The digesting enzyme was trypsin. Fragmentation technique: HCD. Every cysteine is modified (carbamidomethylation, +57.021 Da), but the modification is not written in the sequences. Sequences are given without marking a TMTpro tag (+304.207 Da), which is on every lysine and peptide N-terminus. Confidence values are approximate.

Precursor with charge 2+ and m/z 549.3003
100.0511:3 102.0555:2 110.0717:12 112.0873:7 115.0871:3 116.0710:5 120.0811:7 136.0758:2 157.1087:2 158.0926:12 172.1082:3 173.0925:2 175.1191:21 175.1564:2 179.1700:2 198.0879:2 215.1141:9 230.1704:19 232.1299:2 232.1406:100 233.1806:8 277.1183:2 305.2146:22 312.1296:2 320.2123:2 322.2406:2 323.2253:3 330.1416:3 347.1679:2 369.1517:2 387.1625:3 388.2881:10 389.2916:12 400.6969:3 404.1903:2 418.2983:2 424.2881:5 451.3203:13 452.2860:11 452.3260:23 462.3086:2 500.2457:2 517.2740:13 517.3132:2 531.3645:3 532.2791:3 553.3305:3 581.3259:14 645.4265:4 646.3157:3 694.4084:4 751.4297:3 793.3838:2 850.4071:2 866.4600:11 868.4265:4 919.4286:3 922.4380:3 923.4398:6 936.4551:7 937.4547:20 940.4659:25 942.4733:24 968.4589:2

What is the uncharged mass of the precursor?
1096.586 Da, calculated as (m/z − 1.00728) × 2.

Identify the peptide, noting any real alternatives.
FELGDGR
Certainty: very high, 99%
Lower-ranked matches: none

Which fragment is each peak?
y1 175.1191
y2 232.1406
y3 347.1679
y4 404.1903
y5 517.2740
y6 646.3157
b1 452.2860
b2 581.3259
b3 694.4084
b4 751.4297
b5 866.4600
y1-H2O 157.1087
y1-NH3 158.0926
y2-NH3 215.1141
y3-NH3 330.1416
y4-NH3 387.1625
y5-NH3 500.2457
a1 424.2881
a2 553.3305
Imm-E 102.0555
Imm-R-NH3 112.0873
Imm-F 120.0811
cleaved tag 305.2146

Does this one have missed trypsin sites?
Missed sites: 0.